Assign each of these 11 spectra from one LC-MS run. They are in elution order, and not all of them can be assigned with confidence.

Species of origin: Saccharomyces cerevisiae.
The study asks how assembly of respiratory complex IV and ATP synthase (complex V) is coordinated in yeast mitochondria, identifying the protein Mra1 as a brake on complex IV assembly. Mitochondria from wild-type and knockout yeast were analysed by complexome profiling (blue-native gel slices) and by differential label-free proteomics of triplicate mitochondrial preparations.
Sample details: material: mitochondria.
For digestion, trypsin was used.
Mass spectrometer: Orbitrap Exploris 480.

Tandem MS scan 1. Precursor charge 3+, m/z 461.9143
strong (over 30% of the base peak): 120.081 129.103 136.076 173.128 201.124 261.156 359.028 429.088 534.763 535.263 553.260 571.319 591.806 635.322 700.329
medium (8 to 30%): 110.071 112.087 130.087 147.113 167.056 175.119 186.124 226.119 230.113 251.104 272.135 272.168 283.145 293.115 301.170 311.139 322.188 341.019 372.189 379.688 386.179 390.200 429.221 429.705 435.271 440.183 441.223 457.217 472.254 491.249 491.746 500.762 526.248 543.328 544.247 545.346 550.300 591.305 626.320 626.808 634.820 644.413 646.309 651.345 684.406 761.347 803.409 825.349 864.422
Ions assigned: y1 at 147.11, y2 at 261.16, y3 at 390.20, y4 at 553.26, y5 at 700.33, b2 at 230.11, b4 at 472.25, b5 at 571.32, b6 at 684.41, y1-H2O at 129.10, y1-NH3 at 130.09, y3-H2O at 372.19, a5 at 543.33, internal-FYE at 440.18, imm F at 120.08, imm Y at 136.08
Best candidate: TQK[Carbamidomethyl]GVIFYENK
ID confidence: moderate

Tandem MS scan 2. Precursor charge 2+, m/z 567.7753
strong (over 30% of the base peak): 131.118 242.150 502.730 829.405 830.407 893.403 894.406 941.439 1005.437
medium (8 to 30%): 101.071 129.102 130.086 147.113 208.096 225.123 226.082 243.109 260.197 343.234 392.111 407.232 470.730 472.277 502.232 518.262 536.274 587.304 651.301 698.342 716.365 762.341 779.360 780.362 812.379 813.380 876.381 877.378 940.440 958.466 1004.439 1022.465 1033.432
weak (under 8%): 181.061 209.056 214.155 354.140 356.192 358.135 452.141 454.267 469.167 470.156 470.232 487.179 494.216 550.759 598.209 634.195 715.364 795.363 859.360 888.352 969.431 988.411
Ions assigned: y1 at 147.11, y2 at 260.20, y3 at 407.23, y4 at 536.27, y5 at 651.30, y6 at 779.36, y7 at 893.40, b2 at 242.15, b3 at 356.19, y1-H2O at 129.10, y1-NH3 at 130.09, y3-CH4SO at 343.23, y4-CH4SO at 472.28, y4-H2O at 518.26, y5-CH4SO at 587.30, y6-CH4SO at 715.36, y7-CH4SO at 829.41, y7-NH3 at 876.38, y8-NH3 at 1004.44, y8-H2O++ at 502.23, b2-NH3 at 225.12, a2 at 214.16, internal-NQD at 358.14, internal-DEM[Oxidation] at 392.11, internal-NQDE at 487.18, imm Q at 101.07
Best candidate: IQNQDEM[Oxidation]LK
ID confidence: low
Lower-ranked matches: IQNQDEM[Oxidation]IK (low)
Leucine and isoleucine cannot be told apart here.

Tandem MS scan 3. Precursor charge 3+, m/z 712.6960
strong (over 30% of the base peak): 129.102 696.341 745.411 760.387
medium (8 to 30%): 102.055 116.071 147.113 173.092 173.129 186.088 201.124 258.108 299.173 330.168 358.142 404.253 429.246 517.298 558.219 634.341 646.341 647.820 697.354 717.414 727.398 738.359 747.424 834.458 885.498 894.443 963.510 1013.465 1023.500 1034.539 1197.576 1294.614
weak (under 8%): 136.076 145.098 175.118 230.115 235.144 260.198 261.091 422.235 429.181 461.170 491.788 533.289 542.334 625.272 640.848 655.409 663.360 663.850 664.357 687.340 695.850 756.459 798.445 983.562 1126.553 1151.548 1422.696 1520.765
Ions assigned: none
Best candidate: no confident match

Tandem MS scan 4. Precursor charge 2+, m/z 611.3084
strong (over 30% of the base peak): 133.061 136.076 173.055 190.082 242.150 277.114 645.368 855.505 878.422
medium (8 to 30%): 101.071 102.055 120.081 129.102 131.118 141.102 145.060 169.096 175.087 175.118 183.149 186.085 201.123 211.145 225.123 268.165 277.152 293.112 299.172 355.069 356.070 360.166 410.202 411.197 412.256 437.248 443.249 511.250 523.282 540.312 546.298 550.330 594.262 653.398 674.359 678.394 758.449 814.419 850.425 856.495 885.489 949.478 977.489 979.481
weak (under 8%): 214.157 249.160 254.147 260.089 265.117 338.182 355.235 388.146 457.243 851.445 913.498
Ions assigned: y1 at 133.06, y2 at 190.08, y3 at 277.11, b2 at 242.15, b3 at 355.24, b4 at 412.26, b5 at 540.31, b6 at 653.40, y2-NH3 at 173.06, y3-NH3 at 260.09, y4-H2O at 388.15, b2-NH3 at 225.12, b5-NH3 at 523.28, a2 at 214.16, internal-QLG at 299.17, imm Q at 101.07, imm E at 102.06, imm Y at 136.08
Best candidate: LQLGQLYESGN
ID confidence: very high
Source protein: Cytochrome b-c1 complex subunit 1, mitochondrial (COR1, P07256) | Residues: 372-382 | Species: Saccharomyces cerevisiae | Peptide ends: one end was not made by the enzyme

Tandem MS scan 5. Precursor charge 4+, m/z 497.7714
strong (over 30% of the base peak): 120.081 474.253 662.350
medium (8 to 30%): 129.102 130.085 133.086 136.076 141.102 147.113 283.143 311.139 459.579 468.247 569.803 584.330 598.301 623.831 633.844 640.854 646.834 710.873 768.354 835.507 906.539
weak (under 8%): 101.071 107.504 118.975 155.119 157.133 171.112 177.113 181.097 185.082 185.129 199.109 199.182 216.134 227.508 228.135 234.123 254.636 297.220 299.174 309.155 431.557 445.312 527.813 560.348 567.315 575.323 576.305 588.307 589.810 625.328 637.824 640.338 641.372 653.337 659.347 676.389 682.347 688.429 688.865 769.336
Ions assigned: y1 at 147.11, y3 at 445.31, y5 at 688.43, y6 at 835.51, y7 at 906.54, y9++ at 584.33, y11++ at 676.39, b2 at 311.14, y1-H2O at 129.10, y1-NH3 at 130.09, y9-H2O++ at 575.32, a2 at 283.14, internal-ALN at 299.17, internal-PTQALN at 625.33, imm Q at 101.07, imm F at 120.08, imm Y at 136.08
Best candidate: YFPTQALNFAFKDK[Carbamidomethyl]IK
ID confidence: moderate

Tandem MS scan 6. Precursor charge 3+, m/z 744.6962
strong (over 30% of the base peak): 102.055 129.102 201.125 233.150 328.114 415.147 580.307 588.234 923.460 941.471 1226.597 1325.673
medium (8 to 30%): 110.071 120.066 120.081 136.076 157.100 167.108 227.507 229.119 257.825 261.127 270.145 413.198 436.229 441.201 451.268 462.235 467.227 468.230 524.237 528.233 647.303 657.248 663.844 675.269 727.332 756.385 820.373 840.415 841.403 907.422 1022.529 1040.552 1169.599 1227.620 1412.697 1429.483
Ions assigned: y1 at 120.07, y2 at 233.15, y7 at 820.37, y8 at 907.42, b2 at 201.13, b4 at 451.27, b5 at 580.31, b7 at 840.42, b8 at 941.47, b9 at 1040.55, b10 at 1169.60, b11 at 1226.60, b12 at 1325.67, b13 at 1412.70, y1-H2O at 102.06, b8-H2O at 923.46, b8-H2O++ at 462.24, b9-H2O at 1022.53, internal-VE at 229.12, internal-LM[Oxidation] at 261.13, internal-PDD at 328.11, internal-SPDD at 415.15, internal-PDDL at 441.20, internal-SLHE at 467.23, internal-PDDLM[Oxidation] at 588.23, internal-PYTVEG at 647.30, imm H at 110.07, imm Y at 136.08
Best candidate: LSLHEPYTVEGVSPDDLM[Oxidation]LT
ID confidence: high
Peptide ends: one end was not made by the enzyme

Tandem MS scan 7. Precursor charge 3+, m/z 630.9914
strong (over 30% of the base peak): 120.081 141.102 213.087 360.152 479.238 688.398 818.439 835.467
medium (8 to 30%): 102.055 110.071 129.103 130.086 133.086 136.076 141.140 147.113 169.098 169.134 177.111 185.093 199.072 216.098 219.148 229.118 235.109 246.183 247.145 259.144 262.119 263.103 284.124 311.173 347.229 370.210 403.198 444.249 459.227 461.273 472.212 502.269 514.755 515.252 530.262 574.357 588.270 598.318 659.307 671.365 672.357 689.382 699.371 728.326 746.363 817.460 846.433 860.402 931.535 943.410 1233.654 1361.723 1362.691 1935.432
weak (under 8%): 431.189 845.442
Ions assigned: y1 at 147.11, y2 at 246.18, y3 at 347.23, y4 at 461.27, y5 at 574.36, y6 at 688.40, y7 at 835.47, y12 at 1361.72, b2 at 169.10, b3 at 284.12, b4 at 431.19, b5 at 530.26, b6 at 659.31, b9 at 943.41, y1-H2O at 129.10, y1-NH3 at 130.09, y4-NH3 at 444.25, y6-NH3 at 671.37, y7-H2O at 817.46, y7-NH3 at 818.44, y8-NH3 at 931.54, y12-H2O++ at 672.36, b7-H2O at 728.33, a2 at 141.10, a4 at 403.20, a5 at 502.27, internal-PD-CO at 185.09, internal-PD at 213.09, internal-NT at 216.10, internal-FV-CO at 219.15, internal-VE at 229.12, internal-DF-CO at 235.11, internal-FV at 247.15, internal-FN at 262.12, internal-DF at 263.10, internal-NT[Dehydrated]I at 311.17, internal-PDFV at 459.23, internal-PDFVE at 588.27, imm E at 102.06, imm F at 120.08
Best candidate: APDFVESNT[Dehydrated]IFNLNTVK
ID confidence: low
Lower-ranked matches: APDFVES[Dehydrated]NTIFNLNTVK (very low); APDFVE[Dehydrated]SNTIFNLNTVK (very low)
The doubt is over which residue is modified.
Source protein: Cytochrome c oxidase subunit 1 (COX1, P00401) | Residues: 494-510 | Species: Saccharomyces cerevisiae

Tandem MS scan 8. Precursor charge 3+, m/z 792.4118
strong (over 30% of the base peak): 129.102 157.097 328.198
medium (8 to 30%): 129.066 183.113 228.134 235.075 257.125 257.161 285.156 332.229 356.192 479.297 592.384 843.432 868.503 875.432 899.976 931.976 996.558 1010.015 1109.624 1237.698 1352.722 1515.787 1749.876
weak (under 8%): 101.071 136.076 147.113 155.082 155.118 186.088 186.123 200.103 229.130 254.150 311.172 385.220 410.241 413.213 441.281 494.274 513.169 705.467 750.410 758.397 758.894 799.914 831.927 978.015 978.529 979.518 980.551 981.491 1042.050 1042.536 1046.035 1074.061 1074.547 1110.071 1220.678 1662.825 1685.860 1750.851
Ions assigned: y1 at 147.11, y3 at 332.23, y4 at 479.30, y5 at 592.38, y6 at 705.47, y8 at 980.55, y1-H2O at 129.10, imm Q at 101.07, imm Y at 136.08
Best candidate: SVAGAGVISMYDQ[Deamidated]LQM[Oxidation]ILFGKK via the M+2 peak
ID confidence: low
Lower-ranked matches: SVAGAGVISMYDQLQM[Oxidation]ILFGKK via the M+3 peak (very low); SVAGAGVISMYDQLQ[Deamidated]M[Oxidation]ILFGKK via the M+2 peak (very low)
The 1 Da shift has two readings: isotope or deamidation.
Source protein: ADP,ATP carrier protein 3 (AAC3, P18238) | Residues: 284-305 | Species: Saccharomyces cerevisiae

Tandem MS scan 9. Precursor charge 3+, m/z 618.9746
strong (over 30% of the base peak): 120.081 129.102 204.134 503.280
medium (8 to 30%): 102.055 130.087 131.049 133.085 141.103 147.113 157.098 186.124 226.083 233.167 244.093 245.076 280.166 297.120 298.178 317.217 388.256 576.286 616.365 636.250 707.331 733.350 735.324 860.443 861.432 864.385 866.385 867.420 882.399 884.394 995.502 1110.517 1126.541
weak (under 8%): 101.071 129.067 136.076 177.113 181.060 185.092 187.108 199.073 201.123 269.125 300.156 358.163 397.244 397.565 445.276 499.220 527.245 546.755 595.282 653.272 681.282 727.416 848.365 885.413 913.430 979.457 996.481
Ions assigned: none
Best candidate: no confident match

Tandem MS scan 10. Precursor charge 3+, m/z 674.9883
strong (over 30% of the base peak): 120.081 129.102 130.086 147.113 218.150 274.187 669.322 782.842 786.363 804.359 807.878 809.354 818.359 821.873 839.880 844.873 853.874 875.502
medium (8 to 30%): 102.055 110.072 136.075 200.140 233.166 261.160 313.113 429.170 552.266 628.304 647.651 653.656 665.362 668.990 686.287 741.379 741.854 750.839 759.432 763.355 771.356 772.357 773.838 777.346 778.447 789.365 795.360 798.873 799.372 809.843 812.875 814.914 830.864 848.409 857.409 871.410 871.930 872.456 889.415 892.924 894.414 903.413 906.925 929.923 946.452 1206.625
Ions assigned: y1 at 147.11, y2 at 218.15, y9 at 759.43, y1-H2O at 129.10, y1-NH3 at 130.09, y2-H2O at 200.14, b3-H2O at 313.11, a1 at 102.06, p-CH4SO+++ at 653.66, p-H2O+++ at 668.99, p-NH3+++ at 669.32, imm F at 120.08
Best candidate: ESNFLIDFLM[Oxidation]GGVSAAVAK with a calcium ion in place of two protons (+37.947 Da); the site is not settled
ID confidence: low

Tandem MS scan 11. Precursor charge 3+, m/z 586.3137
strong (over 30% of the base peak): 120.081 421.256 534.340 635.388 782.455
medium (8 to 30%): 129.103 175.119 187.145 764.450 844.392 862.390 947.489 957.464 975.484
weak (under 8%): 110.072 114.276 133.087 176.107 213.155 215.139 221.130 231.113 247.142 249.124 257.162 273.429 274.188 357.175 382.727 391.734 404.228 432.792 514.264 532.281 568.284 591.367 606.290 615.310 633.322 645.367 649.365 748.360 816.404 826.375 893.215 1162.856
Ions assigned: y1 at 175.12, y2 at 274.19, y3 at 421.26, y4 at 534.34, y5 at 635.39, y6 at 782.46, y6++ at 391.73, b4 at 532.28, b5 at 633.32, b6 at 748.36, b8 at 862.39, b9 at 975.48, y2-NH3 at 257.16, y3-NH3 at 404.23, y6-H2O at 764.45, y6-H2O++ at 382.73, b4-H2O at 514.26, b5-H2O at 615.31, b8-H2O at 844.39, b9-H2O at 957.46, a9 at 947.49, internal-TL-CO at 187.15, internal-TL at 215.14, internal-FT-CO at 221.13, internal-FT-H2O at 231.11, internal-FT at 249.12, imm F at 120.08
Best candidate: [Formyl]-LDKFTDGGLFTLFVR
ID confidence: high
Source protein: Cytochrome b-c1 complex subunit 2, mitochondrial (QCR2, P07257) | Residues: 276-290 | Species: Saccharomyces cerevisiae